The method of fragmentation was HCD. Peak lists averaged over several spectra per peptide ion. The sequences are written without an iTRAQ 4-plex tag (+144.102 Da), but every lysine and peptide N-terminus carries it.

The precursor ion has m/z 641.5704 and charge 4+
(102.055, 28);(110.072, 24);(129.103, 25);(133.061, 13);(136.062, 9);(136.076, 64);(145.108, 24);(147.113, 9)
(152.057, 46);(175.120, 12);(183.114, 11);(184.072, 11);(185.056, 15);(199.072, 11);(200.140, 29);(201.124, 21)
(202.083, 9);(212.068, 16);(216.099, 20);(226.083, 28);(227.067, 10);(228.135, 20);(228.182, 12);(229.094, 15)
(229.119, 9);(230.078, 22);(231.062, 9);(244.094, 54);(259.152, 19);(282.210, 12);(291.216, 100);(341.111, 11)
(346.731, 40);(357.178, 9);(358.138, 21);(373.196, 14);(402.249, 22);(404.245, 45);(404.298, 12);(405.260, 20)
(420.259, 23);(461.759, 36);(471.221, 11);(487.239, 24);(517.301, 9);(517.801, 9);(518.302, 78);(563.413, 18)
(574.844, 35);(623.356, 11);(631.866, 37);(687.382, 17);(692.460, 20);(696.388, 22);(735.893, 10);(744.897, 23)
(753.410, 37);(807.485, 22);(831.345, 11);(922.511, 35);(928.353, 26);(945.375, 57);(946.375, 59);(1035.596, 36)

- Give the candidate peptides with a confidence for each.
  NNNNNDDINENIIDDEKK (secure, 99%)

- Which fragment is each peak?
  imm E 102.06, cleaved tag 145.11, IN-28 internal 200.14, DI-28 internal 201.12, ND-28 internal 202.08, NE-28 internal 216.10, NE-18 internal 226.08, IN internal 228.14, NN internal 229.09, DI internal 229.12, ND internal 230.08, DD internal 231.06, NE internal 244.09, b1 259.15, y2(2+) 282.21, y1 291.22, y3(2+) 346.73, INE internal 357.18, NEN internal 358.14, b2 373.20, EK internal 402.25, y4(2+) 404.25, y5(2+) 461.76, INEN internal 471.22, b3 487.24, y6(2+) 518.30, y2 563.41, y7(2+) 574.84, y8-17(2+) 623.36, y8(2+) 631.87, y9-18(2+) 687.38, y3 692.46, y9(2+) 696.39, y10-17(2+) 744.90, y10(2+) 753.41, y4 807.49, y5 922.51, b7-17 928.35, b7 945.38, b7 M+1 946.38, y6 1035.60

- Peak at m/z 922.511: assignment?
  m/z 922.511: y5, the last 5 residues (DDEKK), charge 1+.

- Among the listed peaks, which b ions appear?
  b1, b2, b3 and b7.